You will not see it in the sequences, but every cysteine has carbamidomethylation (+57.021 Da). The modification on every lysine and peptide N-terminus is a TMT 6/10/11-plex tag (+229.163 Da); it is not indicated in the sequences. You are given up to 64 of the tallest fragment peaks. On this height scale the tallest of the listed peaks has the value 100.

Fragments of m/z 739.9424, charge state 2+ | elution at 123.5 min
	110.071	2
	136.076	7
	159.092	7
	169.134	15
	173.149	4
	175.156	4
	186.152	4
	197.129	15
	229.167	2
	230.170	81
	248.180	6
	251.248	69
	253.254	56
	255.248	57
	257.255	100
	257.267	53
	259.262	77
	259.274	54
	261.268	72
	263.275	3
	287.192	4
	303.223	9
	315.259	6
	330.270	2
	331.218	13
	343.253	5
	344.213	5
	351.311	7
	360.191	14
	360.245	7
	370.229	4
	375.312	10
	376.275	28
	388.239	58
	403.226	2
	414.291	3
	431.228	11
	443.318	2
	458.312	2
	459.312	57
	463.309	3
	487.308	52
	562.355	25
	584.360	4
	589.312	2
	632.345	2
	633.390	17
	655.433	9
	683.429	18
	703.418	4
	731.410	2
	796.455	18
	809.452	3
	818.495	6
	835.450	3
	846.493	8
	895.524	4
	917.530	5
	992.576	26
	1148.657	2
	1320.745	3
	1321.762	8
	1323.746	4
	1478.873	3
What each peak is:
376.275: y1 +K
562.355: y2 +W
633.390: y3 +A
796.455: y4 +Y
895.524: y5 +V
992.576: y6 +P
1148.657: y8 +GV
331.218: b1 +T
388.239: b2 +G
487.308: b3 +V
584.360: b4 +P
683.429: b5 +V
846.493: b6 +Y
917.530: b7 +A
370.229: b2-H2O
303.223: a1
360.245: a2
459.312: a3
655.433: a5
818.495: a6
1478.873: parent
360.191: int PVY
431.228: int PVYA
136.076: Y immonium
159.092: W immonium
230.170: whole tag
Ranked matches:
1) TGVPVYAWK (99%)
Theoretical neutral mass: 1477.8699 Da | Precursor error: +0.2 ppm | Explained intensity: 42% | Backbone bonds with an ion: 8 of 8 | From protein: Adenosylhomocysteinase (MGAL_10B091492, A0A8B6DSL8) | Location: 95-103 | Taxon: Mytilus galloprovincialis | Observed mass: 1477.870 Da | Residues the ladder does not order: none

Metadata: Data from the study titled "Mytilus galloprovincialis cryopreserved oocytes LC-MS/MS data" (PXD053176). The sample was obtained from Mytilus galloprovincialis. Recorded for this sample: material: oocytes; multiplexed conditions: seawater control, DMSO 1.5 M, ethylene glycol 1.5 M, each cryoprotectant with flash freezing or monitored slow freezing; fraction: 8. Digestion enzyme: trypsin. The instrument was LTQ Orbitrap Elite.